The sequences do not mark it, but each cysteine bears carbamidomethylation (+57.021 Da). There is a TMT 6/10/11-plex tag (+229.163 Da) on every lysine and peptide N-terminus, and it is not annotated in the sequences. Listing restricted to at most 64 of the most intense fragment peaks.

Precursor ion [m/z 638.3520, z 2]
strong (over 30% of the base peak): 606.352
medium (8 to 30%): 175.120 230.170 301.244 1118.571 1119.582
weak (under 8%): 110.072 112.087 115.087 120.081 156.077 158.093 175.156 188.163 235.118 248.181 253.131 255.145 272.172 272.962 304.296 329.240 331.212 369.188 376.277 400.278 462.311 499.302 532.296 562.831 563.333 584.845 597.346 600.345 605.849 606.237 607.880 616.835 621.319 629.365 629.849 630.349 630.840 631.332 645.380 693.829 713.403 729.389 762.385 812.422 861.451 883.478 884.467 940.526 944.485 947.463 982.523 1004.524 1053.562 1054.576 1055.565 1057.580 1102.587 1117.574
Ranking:
1. VAM(ox)ETINPR [confident]
Mods: oxidation on M3
Molecular formula: C51[13C]4H95N14[15N]O17S
Calculated monoisotopic mass: 1274.6856 Da
Share of listed intensity explained: 56%
Cleavages seen: 7 of 8
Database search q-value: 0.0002
Residues the ladder does not order: I6-N7
Fragment matches: 112.087: immonium R-NH3, 158.093: y1-NH3, 175.120: y1, 230.170: whole tag, 255.145: y2-NH3, 272.172: y2, 301.244: a1, 329.240: b1, 369.188: y3-NH3, 400.278: b2, 499.302: y4, 600.345: y5, 606.352: precursor-CH4SO^2+, 713.403: b5-CH4SO, 729.389: y6, 812.422: y7-CH4SO, 940.526: b7-CH4SO, 947.463: y8, 1004.524: b7

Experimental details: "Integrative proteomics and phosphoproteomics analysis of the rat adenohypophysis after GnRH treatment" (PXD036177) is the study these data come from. The sample comes from Rattus norvegicus. The study asks how gonadotropin-releasing hormone (GnRH) stimulation changes protein abundance and protein phosphorylation in the rat adenohypophysis, in relation to FSH synthesis and secretion. Male rats received a GnRH analog (gonadorelin) or served as negative controls, three pooled replicates per group. Samples were TMT-labelled, combined, fractionated by high-pH HPLC and analysed for the proteome and an IMAC-enriched phosphoproteome. The proteins were cleaved with trypsin. The peptide ions were fragmented by HCD; the mass spectrometer was Q Exactive HF.